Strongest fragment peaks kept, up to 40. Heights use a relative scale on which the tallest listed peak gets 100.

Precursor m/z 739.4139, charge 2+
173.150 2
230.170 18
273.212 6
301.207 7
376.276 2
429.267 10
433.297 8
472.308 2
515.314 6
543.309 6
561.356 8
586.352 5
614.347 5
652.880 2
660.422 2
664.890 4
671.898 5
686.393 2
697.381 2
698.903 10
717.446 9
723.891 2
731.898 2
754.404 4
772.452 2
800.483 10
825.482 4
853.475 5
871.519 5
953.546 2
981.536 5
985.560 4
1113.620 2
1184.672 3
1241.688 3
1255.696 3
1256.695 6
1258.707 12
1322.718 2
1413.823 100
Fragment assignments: 230.170 (tag ion), 429.267 (b2), 800.483 (y6-CH4SO), 717.446 (y5), 433.297 (y2), 561.356 (y3), 301.207 (b1), 515.314 (a3), 543.309 (b3), 273.212 (a1), 614.347 (b4), 981.536 (b8-CH4SO), 586.352 (a4), 853.475 (b7-CH4SO), 871.519 (y7-CH4SO), 754.404 (b6-CH4SO), 985.560 (y8-CH4SO), 376.276 (y1), 660.422 (y4), 1113.620 (y9-CH4SO), 697.381 (b5-CH4SO)
First choice: [TMT6plex]-AQNAM[Oxidation]GVQGK[TMT6plex]
P(correct): 99%
Modified residues: a TMT 6/10/11-plex tag on the N-terminus, oxidation on M5 and a TMT 6/10/11-plex tag on K10; Monoisotopic mass: 1476.8124 Da; Precursor mass error: +0.5 ppm; Explained intensity: 44%; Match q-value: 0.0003; Taxon: Canis lupus; Order taken from the database: none

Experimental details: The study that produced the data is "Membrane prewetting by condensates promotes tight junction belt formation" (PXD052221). Sample species: Canis lupus familiaris. Sample conditions: strain: MDCK-II. Proteins were digested with trypsin. Spectra were acquired on Orbitrap Fusion Lumos.